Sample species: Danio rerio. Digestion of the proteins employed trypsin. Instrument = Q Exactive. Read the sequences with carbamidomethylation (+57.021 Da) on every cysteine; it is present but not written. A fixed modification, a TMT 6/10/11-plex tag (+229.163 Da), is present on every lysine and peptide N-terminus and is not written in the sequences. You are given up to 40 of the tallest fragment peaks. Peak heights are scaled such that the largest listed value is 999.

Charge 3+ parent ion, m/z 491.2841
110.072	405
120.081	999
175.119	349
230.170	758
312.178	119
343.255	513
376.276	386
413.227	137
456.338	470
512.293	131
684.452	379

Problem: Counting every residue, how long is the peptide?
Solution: Its length is 10 residues.

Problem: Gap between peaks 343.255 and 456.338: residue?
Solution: Difference 113.083, in line with leucine or isoleucine (L/I) (residue mass 113.084).

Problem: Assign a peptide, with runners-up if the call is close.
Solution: ILLDEFVTHR (very high)

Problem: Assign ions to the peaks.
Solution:
ion	m/z
imm F	120.08
tag ion	230.17
b(1)	343.26
b(2)	456.34
imm H	110.07
b(4)	684.45
y(1)	175.12
y(3)	413.23
y(4)	512.29
y(2)	312.18

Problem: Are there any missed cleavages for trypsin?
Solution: Zero.